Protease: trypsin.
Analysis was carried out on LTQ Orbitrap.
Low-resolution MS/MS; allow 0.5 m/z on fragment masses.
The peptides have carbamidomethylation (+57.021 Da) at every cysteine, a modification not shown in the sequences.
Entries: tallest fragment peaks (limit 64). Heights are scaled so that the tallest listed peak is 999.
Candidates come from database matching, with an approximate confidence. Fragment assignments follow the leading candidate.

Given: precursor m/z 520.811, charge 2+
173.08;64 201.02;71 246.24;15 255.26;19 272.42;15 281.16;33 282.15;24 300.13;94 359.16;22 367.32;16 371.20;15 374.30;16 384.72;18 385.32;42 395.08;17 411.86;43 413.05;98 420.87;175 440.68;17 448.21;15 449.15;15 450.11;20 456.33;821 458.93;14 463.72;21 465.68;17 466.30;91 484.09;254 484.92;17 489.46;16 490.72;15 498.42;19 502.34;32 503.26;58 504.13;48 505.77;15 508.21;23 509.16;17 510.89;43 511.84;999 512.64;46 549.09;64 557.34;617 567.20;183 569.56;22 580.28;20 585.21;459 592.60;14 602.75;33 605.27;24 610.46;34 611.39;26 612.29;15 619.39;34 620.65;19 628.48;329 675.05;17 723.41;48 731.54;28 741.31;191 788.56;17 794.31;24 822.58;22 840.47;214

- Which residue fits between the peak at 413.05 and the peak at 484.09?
  Gap of 71.04 observed, consistent with residue mass 71.04 for alanine (A).

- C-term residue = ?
  The residue is arginine (R).

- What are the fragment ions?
  173.08 = a2, 201.02 = b2, 300.13 = b3, 359.16 = y3, 385.32 = a4, 413.05 = b4, 420.87 = y8^2, 456.33 = y4, 466.30 = b5-H2O, 484.09 = b5, 484.92 = b5+i, 511.84 = precursor-H2O^2, 557.34 = y5, 567.20 = b6-H2O, 585.21 = b6, 628.48 = y6, 723.41 = y7-H2O, 741.31 = y7, 840.47 = y8

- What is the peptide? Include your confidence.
  1) TVVLATPPSR (confidence 99%)

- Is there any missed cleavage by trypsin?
  None present.

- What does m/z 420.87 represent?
  At m/z 420.87 the ion is y8^2, which denotes the last 8 residues (VLATPPSR), charge 2+.

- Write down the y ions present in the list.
  y3, y4, y5, y6, y7 and y8.

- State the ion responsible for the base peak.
  The peak at m/z 511.84 is assigned to precursor-H2O^2, which represents the whole peptide after loss of water.